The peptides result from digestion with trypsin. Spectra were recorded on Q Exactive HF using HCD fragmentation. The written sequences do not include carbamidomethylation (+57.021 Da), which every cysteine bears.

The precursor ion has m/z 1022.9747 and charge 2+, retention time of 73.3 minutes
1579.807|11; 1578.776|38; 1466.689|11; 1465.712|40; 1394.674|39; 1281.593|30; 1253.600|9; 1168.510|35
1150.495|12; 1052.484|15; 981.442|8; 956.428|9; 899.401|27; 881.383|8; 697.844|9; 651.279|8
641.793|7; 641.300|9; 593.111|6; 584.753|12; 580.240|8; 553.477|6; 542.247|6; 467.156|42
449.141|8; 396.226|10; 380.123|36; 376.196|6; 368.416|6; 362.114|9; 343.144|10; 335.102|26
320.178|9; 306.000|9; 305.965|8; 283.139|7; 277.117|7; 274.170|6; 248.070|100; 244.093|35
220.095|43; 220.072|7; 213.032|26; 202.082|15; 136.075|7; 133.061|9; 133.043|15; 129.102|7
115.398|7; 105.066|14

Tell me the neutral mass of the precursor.
2043.935 Da. Working: subtract the proton mass 1.00728 from the m/z, then multiply by 2.

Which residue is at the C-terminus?
Asparagine [N].

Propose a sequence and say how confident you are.
GGVSICSHTGPDILAISCSN (very strong, 99%)

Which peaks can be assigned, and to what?
* 133.043 = C(cam) immonium
* 133.061 = y1
* 202.082 = y2-H2O
* 220.095 = y2
* 248.070 = int(CS)
* 283.139 = b4-H2O
* 335.102 = int(SCS)
* 362.114 = y3-H2O
* 380.123 = y3
* 396.226 = b5-H2O
* 449.141 = y4-H2O
* 467.156 = y4
* 580.240 = y5
* 584.753 = b12++
* 641.300 = b13++
* 651.279 = y6
* 697.844 = b14++
* 881.383 = b9-H2O
* 899.401 = b9
* 956.428 = b10
* 1150.495 = b12-H2O
* 1168.510 = b12
* 1253.600 = a13
* 1281.593 = b13
* 1394.674 = b14
* 1465.712 = b15
* 1578.776 = b16

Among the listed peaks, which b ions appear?
b9, b10, b12, b13, b14, b15 and b16.

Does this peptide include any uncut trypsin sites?
Zero.

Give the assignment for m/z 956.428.
The signal at m/z 956.428 corresponds to b10, namely the first 10 residues (GGVSICSHTG), charge 1+.